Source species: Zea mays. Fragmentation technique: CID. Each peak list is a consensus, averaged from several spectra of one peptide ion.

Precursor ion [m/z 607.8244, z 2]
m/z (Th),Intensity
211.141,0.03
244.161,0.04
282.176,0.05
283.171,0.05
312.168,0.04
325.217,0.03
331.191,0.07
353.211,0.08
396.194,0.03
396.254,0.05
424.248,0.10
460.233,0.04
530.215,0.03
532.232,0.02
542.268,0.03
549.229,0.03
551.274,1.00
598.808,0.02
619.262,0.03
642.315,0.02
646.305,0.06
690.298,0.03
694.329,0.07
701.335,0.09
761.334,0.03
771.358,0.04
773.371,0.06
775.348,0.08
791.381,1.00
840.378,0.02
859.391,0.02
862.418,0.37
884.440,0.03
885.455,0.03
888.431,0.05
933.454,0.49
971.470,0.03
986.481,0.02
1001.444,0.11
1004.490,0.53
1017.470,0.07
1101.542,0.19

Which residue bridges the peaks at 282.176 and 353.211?
Observed difference: 71.035. Matching residue: alanine (A). Residue mass: 71.037.

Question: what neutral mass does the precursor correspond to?
The expression (m/z − 1.00728) × 2 evaluates to 1213.634 Da.

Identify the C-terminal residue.
K (lysine).

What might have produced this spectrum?
* IPAAAPSFESPK (99%)

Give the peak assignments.
211.141 b2; 244.161 y2; 282.176 b3; 325.217 a4; 331.191 y3; 353.211 b4; 396.194 y7(2+); 396.254 a5; 424.248 b5; 460.233 y4; 542.268 y11-18(2+); 551.274 y11(2+); 598.808 precursor-18(2+); 694.329 y6; 773.371 y7-18; 791.381 y7; 862.418 y8; 884.440 b9; 885.455 b9 13C; 933.454 y9; 971.470 b10; 986.481 y10-18; 1004.490 y10; 1101.542 y11

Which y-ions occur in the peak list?
y2, y3, y4, y6, y7, y8, y9, y10 and y11.

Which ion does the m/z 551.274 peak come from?
For m/z 551.274, the assignment is y11(2+): the last 11 residues (PAAAPSFESPK), charge 2+.